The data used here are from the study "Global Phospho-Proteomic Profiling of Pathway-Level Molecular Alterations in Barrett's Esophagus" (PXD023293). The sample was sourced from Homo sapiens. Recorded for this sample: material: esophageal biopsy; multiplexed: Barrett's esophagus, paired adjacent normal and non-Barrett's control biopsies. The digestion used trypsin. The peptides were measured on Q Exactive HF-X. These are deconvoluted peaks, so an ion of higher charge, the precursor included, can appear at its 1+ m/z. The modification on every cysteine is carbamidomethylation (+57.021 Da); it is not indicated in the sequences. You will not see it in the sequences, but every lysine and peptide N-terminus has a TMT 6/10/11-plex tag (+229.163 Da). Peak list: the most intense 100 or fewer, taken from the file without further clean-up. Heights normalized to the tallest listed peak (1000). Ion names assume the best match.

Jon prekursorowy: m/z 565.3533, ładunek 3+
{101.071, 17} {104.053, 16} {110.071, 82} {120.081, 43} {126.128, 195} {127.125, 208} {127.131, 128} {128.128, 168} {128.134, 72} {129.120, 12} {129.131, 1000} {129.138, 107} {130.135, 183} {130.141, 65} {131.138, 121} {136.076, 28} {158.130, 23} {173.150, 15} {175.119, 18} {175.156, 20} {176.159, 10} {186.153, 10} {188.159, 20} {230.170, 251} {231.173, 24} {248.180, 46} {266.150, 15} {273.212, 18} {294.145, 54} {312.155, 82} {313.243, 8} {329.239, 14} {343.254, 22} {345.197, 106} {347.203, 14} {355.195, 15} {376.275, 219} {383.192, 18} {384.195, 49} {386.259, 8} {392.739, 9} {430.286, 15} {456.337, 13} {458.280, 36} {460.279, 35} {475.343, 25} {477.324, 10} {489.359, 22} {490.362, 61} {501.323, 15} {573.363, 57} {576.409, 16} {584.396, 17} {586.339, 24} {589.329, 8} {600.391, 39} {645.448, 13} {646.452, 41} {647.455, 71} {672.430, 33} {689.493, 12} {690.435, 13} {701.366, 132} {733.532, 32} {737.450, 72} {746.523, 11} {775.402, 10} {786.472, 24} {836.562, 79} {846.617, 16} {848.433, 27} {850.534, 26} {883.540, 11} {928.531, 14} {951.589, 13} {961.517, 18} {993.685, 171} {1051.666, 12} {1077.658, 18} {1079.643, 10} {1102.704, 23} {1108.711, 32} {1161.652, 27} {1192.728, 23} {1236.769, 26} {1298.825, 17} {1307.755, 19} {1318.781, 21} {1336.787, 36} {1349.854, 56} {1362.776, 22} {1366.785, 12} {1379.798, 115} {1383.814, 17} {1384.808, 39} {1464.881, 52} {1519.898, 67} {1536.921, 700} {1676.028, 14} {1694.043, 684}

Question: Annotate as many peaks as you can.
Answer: y1 at 376.275; y2 at 733.532; y3 at 846.617; y4 at 993.685; y5 at 1108.711; y6 at 1236.769; y7 at 1349.854; b1 at 345.197; b2 at 458.280; b3 at 586.339; b4 at 701.366; b5 at 848.433; b6 at 961.517; b7 at 1318.781; a2 at 430.286; precursor at 1694.043; Q immonium at 101.071; F immonium at 120.081; tag ion at 230.170; reporter ion at 126.128; reporter ion at 127.125; reporter ion at 127.131; reporter ion at 128.128; reporter ion at 128.134; reporter ion at 129.131; reporter ion at 129.138; reporter ion at 130.135; reporter ion at 130.141; reporter ion at 131.138; tag ion isotope at 231.173

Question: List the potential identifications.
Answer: DLQN[+0.9840]FLKK, probability 99%

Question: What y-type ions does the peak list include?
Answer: y1, y2, y3, y4, y5, y6 and y7.